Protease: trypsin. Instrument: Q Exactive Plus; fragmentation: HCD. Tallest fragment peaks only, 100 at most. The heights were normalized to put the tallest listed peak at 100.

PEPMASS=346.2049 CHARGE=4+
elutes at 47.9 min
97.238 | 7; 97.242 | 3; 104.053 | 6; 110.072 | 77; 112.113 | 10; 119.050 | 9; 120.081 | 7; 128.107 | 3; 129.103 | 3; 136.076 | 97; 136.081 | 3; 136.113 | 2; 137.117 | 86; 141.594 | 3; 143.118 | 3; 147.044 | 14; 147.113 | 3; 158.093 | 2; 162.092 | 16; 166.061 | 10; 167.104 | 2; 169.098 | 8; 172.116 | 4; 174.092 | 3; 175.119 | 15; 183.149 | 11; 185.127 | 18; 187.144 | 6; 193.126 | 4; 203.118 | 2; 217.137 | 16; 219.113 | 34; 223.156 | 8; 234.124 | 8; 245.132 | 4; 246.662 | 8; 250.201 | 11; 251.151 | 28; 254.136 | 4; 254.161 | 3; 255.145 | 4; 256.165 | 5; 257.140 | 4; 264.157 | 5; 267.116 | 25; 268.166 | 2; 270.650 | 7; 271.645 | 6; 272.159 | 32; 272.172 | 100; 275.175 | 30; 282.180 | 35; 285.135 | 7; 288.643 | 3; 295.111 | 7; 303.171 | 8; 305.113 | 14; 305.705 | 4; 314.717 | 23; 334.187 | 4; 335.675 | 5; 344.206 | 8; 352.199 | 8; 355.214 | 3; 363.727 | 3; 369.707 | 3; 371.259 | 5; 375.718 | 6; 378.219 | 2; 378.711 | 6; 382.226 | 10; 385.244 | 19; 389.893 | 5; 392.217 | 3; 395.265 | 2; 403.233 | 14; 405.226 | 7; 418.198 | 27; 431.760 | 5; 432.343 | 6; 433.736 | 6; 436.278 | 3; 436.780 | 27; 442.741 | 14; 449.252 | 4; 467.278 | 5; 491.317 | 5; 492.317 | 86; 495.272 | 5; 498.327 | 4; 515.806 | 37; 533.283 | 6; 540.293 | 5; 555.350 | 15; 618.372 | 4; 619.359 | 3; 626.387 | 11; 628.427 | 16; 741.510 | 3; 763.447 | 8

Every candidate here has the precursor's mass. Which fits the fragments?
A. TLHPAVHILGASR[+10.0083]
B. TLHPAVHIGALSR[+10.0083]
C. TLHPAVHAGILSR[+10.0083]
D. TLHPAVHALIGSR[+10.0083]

TLHPAVHAGILSR[+10.0083] (C).

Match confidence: 99%
Peaks accounted for: 185.127 [y1], 272.159 [y2], 385.244 [y3], 193.126 [y3^2], 498.327 [y4], 555.350 [y5], 626.387 [y6], 763.447 [y7], 382.226 [y7^2], 431.760 [y8^2], 467.278 [y9^2], 515.806 [y10^2], 344.206 [y10^3], 389.893 [y11^3], 352.199 [b3], 449.252 [b4], 619.359 [b6], 378.711 [b7^2], 442.741 [b9^2], 334.187 [b3-H2O], 369.707 [b7-H2O^2], 405.226 [b8-H2O^2], 433.736 [b9-H2O^2], 187.144 [a2], 268.166 [int. PAV], 533.283 [int. PAVHAG], 110.072 [H immonium]